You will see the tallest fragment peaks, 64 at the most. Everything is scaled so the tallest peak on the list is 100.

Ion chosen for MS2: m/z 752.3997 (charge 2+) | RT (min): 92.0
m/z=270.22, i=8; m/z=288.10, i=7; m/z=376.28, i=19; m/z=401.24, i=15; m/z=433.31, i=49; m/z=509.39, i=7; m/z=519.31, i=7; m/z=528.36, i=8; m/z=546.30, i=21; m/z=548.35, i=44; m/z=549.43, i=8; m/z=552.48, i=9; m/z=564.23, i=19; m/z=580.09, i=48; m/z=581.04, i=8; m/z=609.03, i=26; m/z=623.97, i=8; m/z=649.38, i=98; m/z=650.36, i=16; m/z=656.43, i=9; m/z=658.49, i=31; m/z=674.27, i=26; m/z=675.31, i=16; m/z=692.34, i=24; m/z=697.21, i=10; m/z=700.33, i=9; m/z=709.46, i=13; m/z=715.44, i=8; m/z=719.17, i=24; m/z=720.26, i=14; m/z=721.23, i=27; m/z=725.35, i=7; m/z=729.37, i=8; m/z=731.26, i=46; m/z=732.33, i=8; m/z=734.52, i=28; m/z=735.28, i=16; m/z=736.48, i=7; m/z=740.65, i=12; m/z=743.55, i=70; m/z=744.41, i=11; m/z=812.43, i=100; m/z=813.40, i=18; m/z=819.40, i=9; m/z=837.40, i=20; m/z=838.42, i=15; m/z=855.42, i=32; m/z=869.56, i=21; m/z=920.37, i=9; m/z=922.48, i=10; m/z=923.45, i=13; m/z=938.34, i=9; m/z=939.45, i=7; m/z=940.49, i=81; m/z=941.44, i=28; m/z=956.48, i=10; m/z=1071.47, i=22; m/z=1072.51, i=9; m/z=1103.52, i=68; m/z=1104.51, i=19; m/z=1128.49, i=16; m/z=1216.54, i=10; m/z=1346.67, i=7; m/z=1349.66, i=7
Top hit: TSVLYQYTDGK(+229.16) (confidence 0.99)
Error: +1.9 ppm | Matched intensity: 68% | Bonds covered: 9 of 10 | Taxon: Homo sapiens | Order not fixed by the main ion series: T1-S2
Fragment annotation: 270.22 [b3-H2O] | 288.10 [b3] | 376.28 [y1] | 401.24 [b4] | 433.31 [y2] | 546.30 [b5-H2O] | 548.35 [y3] | 549.43 [y3 isotope] | 552.48 [y7^2] | 564.23 [b5] | 609.03 [y8^2] | 649.38 [y4] | 650.36 [y4 isotope] | 658.49 [y9^2] | 674.27 [b6-H2O] | 692.34 [b6] | 743.55 [precursor-H2O^2] | 812.43 [y5] | 813.40 [y5 isotope] | 837.40 [b7-H2O] | 855.42 [b7] | 922.48 [y6-H2O] | 923.45 [y6-NH3] | 940.49 [y6] | 941.44 [y6 isotope] | 956.48 [b8] | 1071.47 [b9] | 1072.51 [b9 isotope] | 1103.52 [y7] | 1104.51 [y7 isotope] | 1128.49 [b10] | 1216.54 [y8]

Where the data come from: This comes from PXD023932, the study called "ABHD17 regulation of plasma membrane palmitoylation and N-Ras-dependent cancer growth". The material is from Homo sapiens. The sample: strain: OCI-AML3; material: cells. Protein cleavage by trypsin. The experiment used CID for fragmentation. Fragment masses are of low resolution, good to about 0.5 m/z.